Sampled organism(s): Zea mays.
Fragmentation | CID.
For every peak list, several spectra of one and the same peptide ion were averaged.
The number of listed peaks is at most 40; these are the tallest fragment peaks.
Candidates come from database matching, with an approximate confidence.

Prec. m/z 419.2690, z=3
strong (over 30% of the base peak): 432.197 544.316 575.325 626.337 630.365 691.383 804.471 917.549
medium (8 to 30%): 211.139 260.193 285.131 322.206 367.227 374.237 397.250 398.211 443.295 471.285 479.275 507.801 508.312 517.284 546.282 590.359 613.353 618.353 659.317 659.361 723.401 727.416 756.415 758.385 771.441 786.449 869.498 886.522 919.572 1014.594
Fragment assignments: [(260.193, "y2"), (397.250, "y3"), (544.316, "y4"), (691.383, "y5"), (804.471, "y6"), (917.549, "y7"), (1014.594, "y8"), (507.801, "y8^2"), (322.206, "b3-NH3"), (374.237, "internal LIF"), (398.211, "internal FHL"), (432.197, "internal FFH"), (471.285, "internal PLIF"), (618.353, "internal PLIFF")]
Sequence: LKPLIFFHLK (secure, 99%)
Mods: none
Chemical formula: C65H102N14O11
Theoretical neutral mass: 1254.7853 Da
Backbone bonds with an ion: 7 of 9